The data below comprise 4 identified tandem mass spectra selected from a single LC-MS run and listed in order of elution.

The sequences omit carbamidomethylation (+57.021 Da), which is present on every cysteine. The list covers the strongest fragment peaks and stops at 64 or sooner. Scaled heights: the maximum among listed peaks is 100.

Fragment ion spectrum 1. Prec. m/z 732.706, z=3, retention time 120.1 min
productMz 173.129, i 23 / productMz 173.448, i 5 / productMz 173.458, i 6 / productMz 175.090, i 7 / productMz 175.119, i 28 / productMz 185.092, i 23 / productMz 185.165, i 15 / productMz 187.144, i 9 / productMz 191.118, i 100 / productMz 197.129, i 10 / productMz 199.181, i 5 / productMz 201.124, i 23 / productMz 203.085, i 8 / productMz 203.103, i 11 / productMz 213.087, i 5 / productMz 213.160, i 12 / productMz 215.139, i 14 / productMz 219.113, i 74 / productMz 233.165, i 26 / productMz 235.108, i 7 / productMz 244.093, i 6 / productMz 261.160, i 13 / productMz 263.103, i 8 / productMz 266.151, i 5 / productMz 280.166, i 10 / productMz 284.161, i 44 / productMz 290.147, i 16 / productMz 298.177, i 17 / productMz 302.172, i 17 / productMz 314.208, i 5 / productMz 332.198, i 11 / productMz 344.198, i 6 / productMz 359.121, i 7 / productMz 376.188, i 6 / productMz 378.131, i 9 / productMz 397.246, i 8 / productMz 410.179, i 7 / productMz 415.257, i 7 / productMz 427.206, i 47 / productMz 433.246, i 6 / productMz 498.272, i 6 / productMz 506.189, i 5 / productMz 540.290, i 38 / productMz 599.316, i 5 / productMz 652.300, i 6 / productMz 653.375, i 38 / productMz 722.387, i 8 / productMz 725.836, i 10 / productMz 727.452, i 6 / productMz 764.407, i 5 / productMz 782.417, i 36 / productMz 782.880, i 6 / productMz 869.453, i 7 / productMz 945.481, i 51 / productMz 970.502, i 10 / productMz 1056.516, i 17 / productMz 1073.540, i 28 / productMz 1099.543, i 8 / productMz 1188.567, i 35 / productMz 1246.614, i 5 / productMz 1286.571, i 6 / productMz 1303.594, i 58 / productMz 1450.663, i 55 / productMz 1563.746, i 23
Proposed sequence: AFITTVLFDDQYELLHDR (99%)
Molecular formula: C101H150N24O31 | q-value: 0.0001 | Order taken from the database: A1-F2, T5-V6
Identified fragments:
productMz 173.129, i 23, assignment internal-TV-CO / productMz 173.448, i 5, assignment unknown / productMz 173.458, i 6, assignment unknown / productMz 175.090, i 7, assignment unknown / productMz 175.119, i 28, assignment y1 / productMz 185.092, i 23, assignment internal-TT-H2O / productMz 185.165, i 15, assignment internal-VL-CO / productMz 187.144, i 9, assignment internal-IT-CO / productMz 191.118, i 100, assignment a2 / productMz 197.129, i 10, assignment internal-IT-H2O / productMz 199.181, i 5, assignment unknown / productMz 201.124, i 23, assignment internal-TV / productMz 203.085, i 8, assignment unknown / productMz 203.103, i 11, assignment internal-TT / productMz 213.087, i 5, assignment unknown / productMz 213.160, i 12, assignment internal-VL / productMz 215.139, i 14, assignment internal-IT / productMz 219.113, i 74, assignment b2 / productMz 233.165, i 26, assignment internal-FI-CO / productMz 235.108, i 7, assignment internal-FD-CO / productMz 244.093, i 6, assignment internal-DQ / productMz 261.160, i 13, assignment internal-FI / productMz 263.103, i 8, assignment internal-FD / productMz 266.151, i 5, assignment unknown / productMz 280.166, i 10, assignment unknown / productMz 284.161, i 44, assignment internal-TTV-H2O / productMz 290.147, i 16, assignment y2 / productMz 298.177, i 17, assignment unknown / productMz 302.172, i 17, assignment internal-TTV / productMz 314.208, i 5, assignment internal-TVL / productMz 332.198, i 11, assignment b3 / productMz 344.198, i 6, assignment unknown / productMz 359.121, i 7, assignment internal-DDQ / productMz 376.188, i 6, assignment internal-LFD / productMz 378.131, i 9, assignment internal-FDD / productMz 397.246, i 8, assignment unknown / productMz 410.179, i 7, assignment y3-NH3 / productMz 415.257, i 7, assignment internal-ITTV / productMz 427.206, i 47, assignment y3 / productMz 433.246, i 6, assignment b4 / productMz 498.272, i 6, assignment unknown / productMz 506.189, i 5, assignment internal-FDDQ / productMz 540.290, i 38, assignment y4 / productMz 599.316, i 5, assignment unknown / productMz 652.300, i 6, assignment y10^2+ / productMz 653.375, i 38, assignment y5 / productMz 722.387, i 8, assignment unknown / productMz 725.836, i 10, assignment y11^2+ / productMz 727.452, i 6, assignment unknown / productMz 764.407, i 5, assignment y6-H2O / productMz 782.417, i 36, assignment y6 / productMz 782.880, i 6, assignment unknown / productMz 869.453, i 7, assignment unknown / productMz 945.481, i 51, assignment y7 / productMz 970.502, i 10, assignment unknown / productMz 1056.516, i 17, assignment y8-NH3 / productMz 1073.540, i 28, assignment y8 / productMz 1099.543, i 8, assignment unknown / productMz 1188.567, i 35, assignment y9 / productMz 1246.614, i 5, assignment unknown / productMz 1286.571, i 6, assignment y10-NH3 / productMz 1303.594, i 58, assignment y10 / productMz 1450.663, i 55, assignment y11 / productMz 1563.746, i 23, assignment y12

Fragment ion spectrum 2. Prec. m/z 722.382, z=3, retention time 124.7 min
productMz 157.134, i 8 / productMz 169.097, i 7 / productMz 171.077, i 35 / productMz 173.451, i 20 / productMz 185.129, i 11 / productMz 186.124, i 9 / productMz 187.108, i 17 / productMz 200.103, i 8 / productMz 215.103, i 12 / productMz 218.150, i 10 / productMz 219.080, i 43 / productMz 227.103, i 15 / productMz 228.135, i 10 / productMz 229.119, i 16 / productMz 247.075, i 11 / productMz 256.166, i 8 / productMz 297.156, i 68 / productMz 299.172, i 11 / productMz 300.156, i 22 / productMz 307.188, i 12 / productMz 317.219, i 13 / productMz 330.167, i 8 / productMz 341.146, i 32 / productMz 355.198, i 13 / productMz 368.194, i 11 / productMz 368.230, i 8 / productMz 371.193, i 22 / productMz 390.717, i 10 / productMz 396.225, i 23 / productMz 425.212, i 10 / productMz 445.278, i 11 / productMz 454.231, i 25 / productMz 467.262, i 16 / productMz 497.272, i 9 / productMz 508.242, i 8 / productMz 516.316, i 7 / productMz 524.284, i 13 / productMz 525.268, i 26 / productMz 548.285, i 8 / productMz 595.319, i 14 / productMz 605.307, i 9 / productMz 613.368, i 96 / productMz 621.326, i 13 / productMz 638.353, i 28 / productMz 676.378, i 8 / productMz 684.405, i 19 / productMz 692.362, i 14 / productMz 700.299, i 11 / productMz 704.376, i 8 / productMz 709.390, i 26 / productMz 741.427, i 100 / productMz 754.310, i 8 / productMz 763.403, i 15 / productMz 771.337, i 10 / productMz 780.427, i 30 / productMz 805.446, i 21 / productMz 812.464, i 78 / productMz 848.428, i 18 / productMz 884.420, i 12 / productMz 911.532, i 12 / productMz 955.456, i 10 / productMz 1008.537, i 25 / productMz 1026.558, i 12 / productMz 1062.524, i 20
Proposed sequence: DMPENLALAALDVAGAPAQVAK (99%)
Molecular formula: C94H157N25O31S | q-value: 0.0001 | Order taken from the database: D1-M2, P3-L6, A10-L11, A21-K22
Identified fragments:
productMz 157.134, i 8, assignment internal-LA-CO / productMz 169.097, i 7, assignment internal-AP / productMz 171.077, i 35, assignment unknown / productMz 173.451, i 20, assignment unknown / productMz 185.129, i 11, assignment internal-LA / productMz 186.124, i 9, assignment unknown / productMz 187.108, i 17, assignment internal-DV-CO / productMz 200.103, i 8, assignment internal-AQ / productMz 215.103, i 12, assignment internal-DV / productMz 218.150, i 10, assignment y2 / productMz 219.080, i 43, assignment a2 / productMz 227.103, i 15, assignment internal-PE / productMz 228.135, i 10, assignment internal-NL / productMz 229.119, i 16, assignment internal-LD / productMz 247.075, i 11, assignment b2 / productMz 256.166, i 8, assignment internal-ALA / productMz 297.156, i 68, assignment internal-PAQ / productMz 299.172, i 11, assignment internal-NLA / productMz 300.156, i 22, assignment internal-ALD / productMz 307.188, i 12, assignment y6^2+ / productMz 317.219, i 13, assignment y3 / productMz 330.167, i 8, assignment unknown / productMz 341.146, i 32, assignment internal-PEN / productMz 355.198, i 13, assignment unknown / productMz 368.194, i 11, assignment internal-APAQ / productMz 368.230, i 8, assignment unknown / productMz 371.193, i 22, assignment internal-AALD / productMz 390.717, i 10, assignment unknown / productMz 396.225, i 23, assignment internal-PAQV / productMz 425.212, i 10, assignment unknown / productMz 445.278, i 11, assignment y4 / productMz 454.231, i 25, assignment internal-PENL / productMz 467.262, i 16, assignment internal-PAQVA / productMz 497.272, i 9, assignment unknown / productMz 508.242, i 8, assignment unknown / productMz 516.316, i 7, assignment y5 / productMz 524.284, i 13, assignment unknown / productMz 525.268, i 26, assignment internal-PENLA / productMz 548.285, i 8, assignment unknown / productMz 595.319, i 14, assignment unknown / productMz 605.307, i 9, assignment unknown / productMz 613.368, i 96, assignment y6 / productMz 621.326, i 13, assignment unknown / productMz 638.353, i 28, assignment internal-PENLAL / productMz 676.378, i 8, assignment unknown / productMz 684.405, i 19, assignment y7 / productMz 692.362, i 14, assignment unknown / productMz 700.299, i 11, assignment b6 / productMz 704.376, i 8, assignment unknown / productMz 709.390, i 26, assignment unknown / productMz 741.427, i 100, assignment y8 / productMz 754.310, i 8, assignment b7-NH3 / productMz 763.403, i 15, assignment unknown / productMz 771.337, i 10, assignment b7 / productMz 780.427, i 30, assignment unknown / productMz 805.446, i 21, assignment unknown / productMz 812.464, i 78, assignment y9 / productMz 848.428, i 18, assignment unknown / productMz 884.420, i 12, assignment b8 / productMz 911.532, i 12, assignment y10 / productMz 955.456, i 10, assignment b9 / productMz 1008.537, i 25, assignment unknown / productMz 1026.558, i 12, assignment y11 / productMz 1062.524, i 20, assignment unknown
Further peaks fit a co-eluting peptide: LRYDGVSGVDVLTDLAQFKPLGIYDK, charge 4, m/z 721.39; its peaks: 548.285 [b4]; 605.307 [b5]; 704.376 [b6]; 805.446 [y7]; 848.428 [b8]; 1062.524 [b10]

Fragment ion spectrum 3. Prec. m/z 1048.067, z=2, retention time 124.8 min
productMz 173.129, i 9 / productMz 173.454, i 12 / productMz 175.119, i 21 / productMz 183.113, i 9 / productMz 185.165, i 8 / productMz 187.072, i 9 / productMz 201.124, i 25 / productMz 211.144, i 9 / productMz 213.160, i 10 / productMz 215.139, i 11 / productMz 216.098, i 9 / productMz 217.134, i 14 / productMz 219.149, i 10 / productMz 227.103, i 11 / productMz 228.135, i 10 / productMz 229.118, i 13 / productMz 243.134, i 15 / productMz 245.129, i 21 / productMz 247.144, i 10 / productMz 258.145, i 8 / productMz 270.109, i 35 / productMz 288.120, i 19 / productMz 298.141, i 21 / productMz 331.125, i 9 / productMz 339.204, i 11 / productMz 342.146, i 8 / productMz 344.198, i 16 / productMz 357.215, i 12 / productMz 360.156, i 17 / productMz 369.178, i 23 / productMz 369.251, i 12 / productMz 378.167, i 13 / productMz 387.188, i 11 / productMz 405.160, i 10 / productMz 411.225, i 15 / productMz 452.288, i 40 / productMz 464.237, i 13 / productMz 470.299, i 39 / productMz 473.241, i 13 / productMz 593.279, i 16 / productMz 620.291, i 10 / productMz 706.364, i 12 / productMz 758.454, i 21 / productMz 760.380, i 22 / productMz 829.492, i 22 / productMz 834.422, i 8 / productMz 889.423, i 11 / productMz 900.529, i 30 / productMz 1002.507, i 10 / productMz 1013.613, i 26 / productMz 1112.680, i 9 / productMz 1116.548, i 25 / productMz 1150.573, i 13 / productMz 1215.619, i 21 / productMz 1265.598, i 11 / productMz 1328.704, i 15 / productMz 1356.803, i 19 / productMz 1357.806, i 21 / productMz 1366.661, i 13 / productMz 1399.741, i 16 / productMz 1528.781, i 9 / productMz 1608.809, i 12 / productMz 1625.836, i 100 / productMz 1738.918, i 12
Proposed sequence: EVKLPEALVNIEGFAFYR (99%)
Molecular formula: C99H151N23O27 | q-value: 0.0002 | Order taken from the database: E1-V2, G13-Y17
Identified fragments:
productMz 173.129, i 9, assignment unknown / productMz 173.454, i 12, assignment unknown / productMz 175.119, i 21, assignment y1 / productMz 183.113, i 9, assignment unknown / productMz 185.165, i 8, assignment unknown / productMz 187.072, i 9, assignment unknown / productMz 201.124, i 25, assignment a2 / productMz 211.144, i 9, assignment unknown / productMz 213.160, i 10, assignment unknown / productMz 215.139, i 11, assignment unknown / productMz 216.098, i 9, assignment unknown / productMz 217.134, i 14, assignment unknown / productMz 219.149, i 10, assignment unknown / productMz 227.103, i 11, assignment unknown / productMz 228.135, i 10, assignment unknown / productMz 229.118, i 13, assignment b2 / productMz 243.134, i 15, assignment unknown / productMz 245.129, i 21, assignment unknown / productMz 247.144, i 10, assignment unknown / productMz 258.145, i 8, assignment unknown / productMz 270.109, i 35, assignment unknown / productMz 288.120, i 19, assignment unknown / productMz 298.141, i 21, assignment internal-PEA / productMz 331.125, i 9, assignment unknown / productMz 339.204, i 11, assignment b3-H2O / productMz 342.146, i 8, assignment unknown / productMz 344.198, i 16, assignment unknown / productMz 357.215, i 12, assignment b3 / productMz 360.156, i 17, assignment unknown / productMz 369.178, i 23, assignment unknown / productMz 369.251, i 12, assignment unknown / productMz 378.167, i 13, assignment unknown / productMz 387.188, i 11, assignment unknown / productMz 405.160, i 10, assignment unknown / productMz 411.225, i 15, assignment internal-LPEA / productMz 452.288, i 40, assignment b4-H2O / productMz 464.237, i 13, assignment unknown / productMz 470.299, i 39, assignment b4 / productMz 473.241, i 13, assignment unknown / productMz 593.279, i 16, assignment unknown / productMz 620.291, i 10, assignment unknown / productMz 706.364, i 12, assignment unknown / productMz 758.454, i 21, assignment unknown / productMz 760.380, i 22, assignment y6 / productMz 829.492, i 22, assignment unknown / productMz 834.422, i 8, assignment unknown / productMz 889.423, i 11, assignment y7 / productMz 900.529, i 30, assignment unknown / productMz 1002.507, i 10, assignment y8 / productMz 1013.613, i 26, assignment unknown / productMz 1112.680, i 9, assignment unknown / productMz 1116.548, i 25, assignment y9 / productMz 1150.573, i 13, assignment unknown / productMz 1215.619, i 21, assignment y10 / productMz 1265.598, i 11, assignment unknown / productMz 1328.704, i 15, assignment y11 / productMz 1356.803, i 19, assignment unknown / productMz 1357.806, i 21, assignment unknown / productMz 1366.661, i 13, assignment unknown / productMz 1399.741, i 16, assignment y12 / productMz 1528.781, i 9, assignment y13 / productMz 1608.809, i 12, assignment y14-NH3 / productMz 1625.836, i 100, assignment y14 / productMz 1738.918, i 12, assignment y15
Further peaks fit a co-eluting peptide: IGSYSMIGGASAVSQDVCPFVLAAGNTVVLR, charge 3, m/z 1047.20; its peaks: 258.145 [b3]; 758.454 [y7]; 829.492 [y8]; 900.529 [y9]; 1013.613 [y10]; 1112.680 [y11]; 1356.803 [y13]

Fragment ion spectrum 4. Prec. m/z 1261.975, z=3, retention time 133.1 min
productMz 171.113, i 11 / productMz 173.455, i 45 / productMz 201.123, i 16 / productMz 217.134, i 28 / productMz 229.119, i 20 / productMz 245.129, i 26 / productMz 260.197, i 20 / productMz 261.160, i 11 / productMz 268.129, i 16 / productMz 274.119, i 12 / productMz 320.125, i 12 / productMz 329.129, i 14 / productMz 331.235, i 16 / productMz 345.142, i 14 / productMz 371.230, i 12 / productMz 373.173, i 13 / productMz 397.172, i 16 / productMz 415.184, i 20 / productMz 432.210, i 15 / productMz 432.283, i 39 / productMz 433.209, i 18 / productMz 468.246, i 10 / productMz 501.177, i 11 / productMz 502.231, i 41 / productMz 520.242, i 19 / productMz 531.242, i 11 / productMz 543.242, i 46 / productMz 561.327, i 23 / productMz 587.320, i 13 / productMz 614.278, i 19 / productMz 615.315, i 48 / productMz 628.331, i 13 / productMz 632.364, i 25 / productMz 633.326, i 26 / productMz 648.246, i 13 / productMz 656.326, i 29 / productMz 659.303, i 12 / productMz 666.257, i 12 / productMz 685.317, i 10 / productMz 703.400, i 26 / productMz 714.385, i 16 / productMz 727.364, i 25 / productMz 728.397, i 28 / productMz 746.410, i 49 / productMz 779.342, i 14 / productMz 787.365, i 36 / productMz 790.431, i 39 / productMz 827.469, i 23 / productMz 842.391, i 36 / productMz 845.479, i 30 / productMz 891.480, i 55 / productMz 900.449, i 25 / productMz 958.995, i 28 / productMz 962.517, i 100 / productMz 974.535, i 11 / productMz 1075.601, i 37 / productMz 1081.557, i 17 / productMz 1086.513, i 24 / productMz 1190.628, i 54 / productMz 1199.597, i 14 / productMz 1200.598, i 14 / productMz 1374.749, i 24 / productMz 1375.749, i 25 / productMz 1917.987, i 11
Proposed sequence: DLFGSILVFGDCSVIPFPTSEQLADIATSAAETAIK (99%)
Molecular formula: C170H267N39O56S | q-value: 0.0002 | Order taken from the database: D1-L2, F3-G4, F9-F17, P18-Q22, L23-A24, I35-K36
Identified fragments:
productMz 171.113, i 11, assignment unknown / productMz 173.455, i 45, assignment unknown / productMz 201.123, i 16, assignment a2 / productMz 217.134, i 28, assignment internal-PF-CO / productMz 229.119, i 20, assignment b2 / productMz 245.129, i 26, assignment internal-PF / productMz 260.197, i 20, assignment y2 / productMz 261.160, i 11, assignment internal-LF / productMz 268.129, i 16, assignment unknown / productMz 274.119, i 12, assignment unknown / productMz 320.125, i 12, assignment internal-FGD / productMz 329.129, i 14, assignment unknown / productMz 331.235, i 16, assignment y3 / productMz 345.142, i 14, assignment internal-SEQ / productMz 371.230, i 12, assignment internal-GSIL / productMz 373.173, i 13, assignment internal-AAET / productMz 397.172, i 16, assignment unknown / productMz 415.184, i 20, assignment internal-PTSE / productMz 432.210, i 15, assignment unknown / productMz 432.283, i 39, assignment y4 / productMz 433.209, i 18, assignment b4 / productMz 468.246, i 10, assignment unknown / productMz 501.177, i 11, assignment unknown / productMz 502.231, i 41, assignment b5-H2O / productMz 520.242, i 19, assignment b5 / productMz 531.242, i 11, assignment unknown / productMz 543.242, i 46, assignment internal-PTSEQ / productMz 561.327, i 23, assignment y5 / productMz 587.320, i 13, assignment unknown / productMz 614.278, i 19, assignment unknown / productMz 615.315, i 48, assignment b6-H2O / productMz 628.331, i 13, assignment unknown / productMz 632.364, i 25, assignment y6 / productMz 633.326, i 26, assignment b6 / productMz 648.246, i 13, assignment unknown / productMz 656.326, i 29, assignment internal-PTSEQL / productMz 659.303, i 12, assignment internal-PFPTSE / productMz 666.257, i 12, assignment unknown / productMz 685.317, i 10, assignment unknown / productMz 703.400, i 26, assignment y7 / productMz 714.385, i 16, assignment unknown / productMz 727.364, i 25, assignment unknown / productMz 728.397, i 28, assignment b7-H2O / productMz 746.410, i 49, assignment b7 / productMz 779.342, i 14, assignment unknown / productMz 787.365, i 36, assignment unknown / productMz 790.431, i 39, assignment y8 / productMz 827.469, i 23, assignment b8-H2O / productMz 842.391, i 36, assignment unknown / productMz 845.479, i 30, assignment b8 / productMz 891.480, i 55, assignment y9 / productMz 900.449, i 25, assignment unknown / productMz 958.995, i 28, assignment y19^2+ / productMz 962.517, i 100, assignment y10 / productMz 974.535, i 11, assignment b9-H2O / productMz 1075.601, i 37, assignment y11 / productMz 1081.557, i 17, assignment unknown / productMz 1086.513, i 24, assignment unknown / productMz 1190.628, i 54, assignment y12 / productMz 1199.597, i 14, assignment unknown / productMz 1200.598, i 14, assignment unknown / productMz 1374.749, i 24, assignment y14 / productMz 1375.749, i 25, assignment y14 isotope / productMz 1917.987, i 11, assignment unknown

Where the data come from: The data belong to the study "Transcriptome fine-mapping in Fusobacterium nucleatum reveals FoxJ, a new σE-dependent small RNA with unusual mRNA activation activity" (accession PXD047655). In terms of species, the sample is from Fusobacterium nucleatum subsp. nucleatum ATCC 23726. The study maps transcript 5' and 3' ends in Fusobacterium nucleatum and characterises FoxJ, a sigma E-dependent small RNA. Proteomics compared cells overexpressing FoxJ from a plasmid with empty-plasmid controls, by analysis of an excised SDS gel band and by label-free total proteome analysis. Proteins were digested with trypsin. The measurements used Orbitrap Fusion as the mass spectrometer and HCD for fragmentation.